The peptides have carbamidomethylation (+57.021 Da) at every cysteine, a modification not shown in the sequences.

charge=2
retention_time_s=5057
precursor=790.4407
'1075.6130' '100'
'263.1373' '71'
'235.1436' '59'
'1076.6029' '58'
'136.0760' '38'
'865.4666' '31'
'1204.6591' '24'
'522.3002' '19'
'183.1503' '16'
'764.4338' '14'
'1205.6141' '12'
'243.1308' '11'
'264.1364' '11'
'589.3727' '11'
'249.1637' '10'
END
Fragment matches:
Y immonium: 136.0760
a2: 235.1436
int. IE: 243.1308
b2: 263.1373
y4: 522.3002
y6: 764.4338
y7: 865.4666
y9: 1075.6130
y10: 1204.6591
Rank 1: VYIEPITLEFVTR
Match probability: 99%
Elemental formula: C75H118N16O21 | Calculated monoisotopic mass: 1578.8657 Da | Cleavages seen: 6 of 12 | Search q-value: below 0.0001 | Protein match: Carbamoyl phosphate synthase large chain (carB, Q04K48) | Species: Streptococcus pneumoniae | Measured neutral mass: 1578.867 Da | Order not fixed by the main ion series: V1-Y2, P5-I6, L8-E9, F10-R13

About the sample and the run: The study covers Streptococcus pneumoniae TIGR4 and Streptococcus pneumoniae D39. Sample details: strain: TIGR4; genotype: wild type; material: cell lysate; extract: size-exclusion fractions 4-5, >10 kDa, SDS-PAGE band. The peptides come from proteins digested with trypsin. Measured on Q Exactive HF.